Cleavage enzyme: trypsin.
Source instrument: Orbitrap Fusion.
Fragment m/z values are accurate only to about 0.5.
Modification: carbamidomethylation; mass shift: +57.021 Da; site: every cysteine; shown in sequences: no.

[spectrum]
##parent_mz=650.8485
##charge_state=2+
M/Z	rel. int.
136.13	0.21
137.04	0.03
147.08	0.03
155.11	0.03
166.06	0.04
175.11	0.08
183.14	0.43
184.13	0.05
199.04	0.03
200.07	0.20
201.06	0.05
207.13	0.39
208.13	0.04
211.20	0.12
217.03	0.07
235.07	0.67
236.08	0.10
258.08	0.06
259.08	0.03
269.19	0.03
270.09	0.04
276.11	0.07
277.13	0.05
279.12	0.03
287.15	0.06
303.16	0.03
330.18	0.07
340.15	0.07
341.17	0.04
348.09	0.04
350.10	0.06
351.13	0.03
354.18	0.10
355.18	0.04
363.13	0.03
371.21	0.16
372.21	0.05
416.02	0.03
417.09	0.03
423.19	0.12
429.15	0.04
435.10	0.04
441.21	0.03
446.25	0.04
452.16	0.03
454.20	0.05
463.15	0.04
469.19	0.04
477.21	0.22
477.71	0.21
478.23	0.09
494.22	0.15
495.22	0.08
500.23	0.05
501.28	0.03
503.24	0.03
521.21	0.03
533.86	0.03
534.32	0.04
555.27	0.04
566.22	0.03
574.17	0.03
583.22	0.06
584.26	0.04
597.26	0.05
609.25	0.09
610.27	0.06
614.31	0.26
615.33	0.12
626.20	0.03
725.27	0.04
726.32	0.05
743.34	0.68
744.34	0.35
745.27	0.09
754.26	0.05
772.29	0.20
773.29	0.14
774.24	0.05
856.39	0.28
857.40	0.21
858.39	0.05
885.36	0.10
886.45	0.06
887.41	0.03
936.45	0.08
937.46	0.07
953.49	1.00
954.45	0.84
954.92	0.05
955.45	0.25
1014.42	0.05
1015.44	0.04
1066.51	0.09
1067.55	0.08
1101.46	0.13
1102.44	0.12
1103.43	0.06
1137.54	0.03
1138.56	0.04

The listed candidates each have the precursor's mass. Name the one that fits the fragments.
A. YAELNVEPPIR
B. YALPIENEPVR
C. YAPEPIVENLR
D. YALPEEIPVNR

Choose B, YALPIENEPVR. Per candidate, the matched b and y ions number 8 for A, 14 for B, 7 for C and 11 for D.

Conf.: 99%
Ions assigned:
y8 953.49
y6 743.34
b2 235.07
a2 207.13
y6 isotope 744.34
y7 856.39
y5 614.31
y8^2 477.21
y3 371.21
y5 isotope 615.33
y3-NH3 354.18
y9 1066.51
y8-NH3 936.45
y1 175.11
y9 isotope 1067.55
b2-H2O 217.03
b3-H2O 330.18
y5-NH3 597.26
y6-NH3 726.32
y4 500.23
y6-H2O 725.27
b3 348.09
y10 1137.54